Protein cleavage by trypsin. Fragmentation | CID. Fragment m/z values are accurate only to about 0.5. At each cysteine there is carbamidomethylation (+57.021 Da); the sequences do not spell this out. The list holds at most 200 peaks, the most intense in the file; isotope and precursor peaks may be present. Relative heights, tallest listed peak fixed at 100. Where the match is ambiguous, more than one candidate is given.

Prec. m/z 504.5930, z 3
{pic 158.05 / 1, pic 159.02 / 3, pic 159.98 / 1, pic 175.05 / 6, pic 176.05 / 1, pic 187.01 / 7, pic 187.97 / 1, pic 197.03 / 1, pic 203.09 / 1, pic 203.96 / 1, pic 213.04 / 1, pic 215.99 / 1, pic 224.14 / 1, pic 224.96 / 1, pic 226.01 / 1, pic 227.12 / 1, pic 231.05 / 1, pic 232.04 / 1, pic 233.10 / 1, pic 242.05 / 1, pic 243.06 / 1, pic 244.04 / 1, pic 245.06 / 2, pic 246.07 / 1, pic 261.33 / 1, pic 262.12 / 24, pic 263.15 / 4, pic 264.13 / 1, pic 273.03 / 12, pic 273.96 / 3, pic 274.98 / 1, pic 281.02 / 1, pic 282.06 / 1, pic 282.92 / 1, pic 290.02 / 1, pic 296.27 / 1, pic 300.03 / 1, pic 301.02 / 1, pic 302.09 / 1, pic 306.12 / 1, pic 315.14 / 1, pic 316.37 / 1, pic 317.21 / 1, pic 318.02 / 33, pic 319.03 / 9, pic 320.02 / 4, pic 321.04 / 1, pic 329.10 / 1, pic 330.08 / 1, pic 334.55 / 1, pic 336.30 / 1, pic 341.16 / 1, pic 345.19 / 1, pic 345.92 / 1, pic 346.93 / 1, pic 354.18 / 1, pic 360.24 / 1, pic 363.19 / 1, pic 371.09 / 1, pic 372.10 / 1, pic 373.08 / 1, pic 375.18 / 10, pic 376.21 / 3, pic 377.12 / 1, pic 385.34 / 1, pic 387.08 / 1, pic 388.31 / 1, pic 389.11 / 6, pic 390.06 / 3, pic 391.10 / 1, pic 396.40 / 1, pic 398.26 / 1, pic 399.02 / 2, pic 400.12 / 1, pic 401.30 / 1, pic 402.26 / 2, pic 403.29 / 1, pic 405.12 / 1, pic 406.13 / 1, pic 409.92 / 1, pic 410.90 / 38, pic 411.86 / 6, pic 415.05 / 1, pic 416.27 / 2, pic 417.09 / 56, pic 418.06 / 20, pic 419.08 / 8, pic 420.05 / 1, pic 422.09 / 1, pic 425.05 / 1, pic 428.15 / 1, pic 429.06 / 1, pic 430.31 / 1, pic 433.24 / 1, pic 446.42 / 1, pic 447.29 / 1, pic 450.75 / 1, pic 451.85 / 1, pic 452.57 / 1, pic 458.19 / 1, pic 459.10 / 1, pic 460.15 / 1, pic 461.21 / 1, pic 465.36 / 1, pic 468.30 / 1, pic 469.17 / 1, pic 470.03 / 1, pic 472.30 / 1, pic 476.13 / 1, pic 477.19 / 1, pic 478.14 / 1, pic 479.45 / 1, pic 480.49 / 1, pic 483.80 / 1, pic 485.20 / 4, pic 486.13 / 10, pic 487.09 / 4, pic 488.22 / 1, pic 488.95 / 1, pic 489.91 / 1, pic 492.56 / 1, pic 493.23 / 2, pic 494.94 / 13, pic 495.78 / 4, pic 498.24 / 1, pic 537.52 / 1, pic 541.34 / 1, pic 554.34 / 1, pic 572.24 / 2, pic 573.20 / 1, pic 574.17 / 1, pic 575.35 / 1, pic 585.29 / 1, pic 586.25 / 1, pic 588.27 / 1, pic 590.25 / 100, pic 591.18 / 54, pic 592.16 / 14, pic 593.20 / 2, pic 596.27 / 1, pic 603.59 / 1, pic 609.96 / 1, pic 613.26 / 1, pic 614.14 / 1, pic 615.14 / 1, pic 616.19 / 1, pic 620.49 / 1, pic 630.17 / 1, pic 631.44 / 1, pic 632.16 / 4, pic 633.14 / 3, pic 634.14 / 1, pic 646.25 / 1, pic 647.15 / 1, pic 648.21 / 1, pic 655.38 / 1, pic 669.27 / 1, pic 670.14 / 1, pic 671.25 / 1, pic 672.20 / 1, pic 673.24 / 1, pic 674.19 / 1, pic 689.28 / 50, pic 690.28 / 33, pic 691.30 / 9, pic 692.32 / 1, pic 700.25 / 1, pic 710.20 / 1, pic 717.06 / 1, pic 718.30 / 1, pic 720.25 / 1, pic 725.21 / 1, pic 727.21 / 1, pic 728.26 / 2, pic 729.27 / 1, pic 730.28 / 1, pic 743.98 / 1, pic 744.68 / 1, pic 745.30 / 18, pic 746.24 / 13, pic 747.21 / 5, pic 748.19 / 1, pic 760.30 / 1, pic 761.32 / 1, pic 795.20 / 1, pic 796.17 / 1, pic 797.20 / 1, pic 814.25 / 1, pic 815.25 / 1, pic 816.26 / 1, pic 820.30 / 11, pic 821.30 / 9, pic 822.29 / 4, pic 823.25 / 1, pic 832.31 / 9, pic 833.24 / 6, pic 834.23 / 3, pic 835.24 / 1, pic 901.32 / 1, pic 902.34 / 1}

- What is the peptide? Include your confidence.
  - MAYGRVSGVSELSR | almost certain, 99%

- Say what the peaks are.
  262.12 -> y2; 375.18 -> y3; 376.21 -> y3 13C; 486.13 -> y4-H2O; 487.09 -> y4-H2O 13C; 690.28 -> y6; 691.30 -> y6 13C

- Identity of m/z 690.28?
  m/z 690.28 is y6: the last 6 residues (VSELSR), charge 1+.